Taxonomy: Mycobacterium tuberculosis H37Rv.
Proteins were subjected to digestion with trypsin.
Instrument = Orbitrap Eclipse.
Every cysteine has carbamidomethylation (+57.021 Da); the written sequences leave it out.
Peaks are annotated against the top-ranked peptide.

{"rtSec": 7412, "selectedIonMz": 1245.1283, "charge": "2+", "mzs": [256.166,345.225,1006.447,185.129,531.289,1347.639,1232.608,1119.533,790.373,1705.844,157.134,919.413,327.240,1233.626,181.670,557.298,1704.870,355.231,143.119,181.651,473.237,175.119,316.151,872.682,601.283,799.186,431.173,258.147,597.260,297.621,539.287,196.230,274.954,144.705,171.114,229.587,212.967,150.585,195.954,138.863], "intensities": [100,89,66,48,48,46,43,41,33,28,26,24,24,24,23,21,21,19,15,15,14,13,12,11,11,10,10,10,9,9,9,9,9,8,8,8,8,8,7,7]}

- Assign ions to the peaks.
  256.166 → b3
345.225 → y3
1006.447 → y10
185.129 → b2
531.289 → y5
1347.639 → y13
1232.608 → y12
1119.533 → y11
790.373 → y8
157.134 → a2
919.413 → y9
327.240 → a4
557.298 → b6
1704.870 → y16
355.231 → b4
143.119 → int. AV-CO
175.119 → y1
316.151 → int. SDL
258.147 → int. AVS
539.287 → b6-H2O
171.114 → int. AV

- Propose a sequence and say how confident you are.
  1. ALAVSDLDPFIDLLSEGSDADGLR, probability 0.99